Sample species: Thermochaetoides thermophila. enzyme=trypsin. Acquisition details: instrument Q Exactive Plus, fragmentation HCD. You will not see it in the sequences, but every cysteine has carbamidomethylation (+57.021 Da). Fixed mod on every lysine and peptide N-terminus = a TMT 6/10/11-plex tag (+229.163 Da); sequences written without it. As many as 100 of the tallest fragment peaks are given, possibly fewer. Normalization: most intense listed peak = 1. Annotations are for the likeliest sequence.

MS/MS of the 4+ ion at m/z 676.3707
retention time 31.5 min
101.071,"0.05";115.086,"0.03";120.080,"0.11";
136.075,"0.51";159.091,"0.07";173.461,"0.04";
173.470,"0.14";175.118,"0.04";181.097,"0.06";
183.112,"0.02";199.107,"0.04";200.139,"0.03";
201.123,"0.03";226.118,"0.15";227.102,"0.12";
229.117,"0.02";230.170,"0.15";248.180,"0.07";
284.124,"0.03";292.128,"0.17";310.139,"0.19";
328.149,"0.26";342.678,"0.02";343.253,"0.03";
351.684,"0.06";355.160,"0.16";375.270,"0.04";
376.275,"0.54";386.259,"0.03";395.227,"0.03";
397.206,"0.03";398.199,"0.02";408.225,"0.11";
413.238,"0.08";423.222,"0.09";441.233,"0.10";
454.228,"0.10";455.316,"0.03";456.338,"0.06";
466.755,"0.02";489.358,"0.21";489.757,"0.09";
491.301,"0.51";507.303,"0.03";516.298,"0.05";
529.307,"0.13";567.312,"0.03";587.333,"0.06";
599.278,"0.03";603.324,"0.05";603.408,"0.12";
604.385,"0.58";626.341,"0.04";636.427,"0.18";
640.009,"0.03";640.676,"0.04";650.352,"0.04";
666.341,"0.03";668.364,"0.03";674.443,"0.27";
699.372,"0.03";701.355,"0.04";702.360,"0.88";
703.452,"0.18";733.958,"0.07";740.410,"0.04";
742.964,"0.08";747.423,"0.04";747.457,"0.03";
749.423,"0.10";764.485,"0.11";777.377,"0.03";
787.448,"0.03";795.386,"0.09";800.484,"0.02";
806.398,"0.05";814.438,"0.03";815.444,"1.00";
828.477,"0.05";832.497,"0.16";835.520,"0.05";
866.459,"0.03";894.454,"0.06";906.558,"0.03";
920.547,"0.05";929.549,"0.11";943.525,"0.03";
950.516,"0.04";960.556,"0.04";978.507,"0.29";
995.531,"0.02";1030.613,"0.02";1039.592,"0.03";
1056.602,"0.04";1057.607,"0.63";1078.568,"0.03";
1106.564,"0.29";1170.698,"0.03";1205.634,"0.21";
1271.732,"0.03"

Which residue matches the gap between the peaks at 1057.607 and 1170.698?
For a gap of 113.091, the match is leucine or isoleucine (L/I), with residue mass 113.084.

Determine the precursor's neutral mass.
The expression (m/z − 1.00728) × 4 evaluates to 2701.454 Da.

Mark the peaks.
376.275 y1, 491.301 y2, 604.385 y3, 703.452 y4, 832.497 y5, 960.556 y6, 1057.607 y7, 529.307 y7^2+, 1170.698 y8, 1271.732 y9, 749.423 y11^2+, 516.298 b4, 587.333 b5, 702.360 b6, 815.444 b7, 978.507 b8, 1106.564 b9, 1205.634 b10, 943.525 y6-NH3, 1039.592 y7-H2O, 740.410 y11-H2O^2+, 787.448 a7, 950.516 a8, 1078.568 a9, 199.107 PE-CO internal, 201.123 DL-CO internal, 226.118 PQ internal, 227.102 PE internal, 229.117 DL internal, 292.128 YQ internal, 310.139 PET-H2O internal, 328.149 PET internal, 355.160 PQE internal, 441.233 PETL internal, 454.228 QVPE internal, 567.312 PQEVL internal, 666.341 PETLPQ internal, 101.071 imm(Q), 136.075 imm(Y), 230.170 tag ion

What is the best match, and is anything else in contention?
#1 AGGTADLYQVPETLPQEVLDK - 99%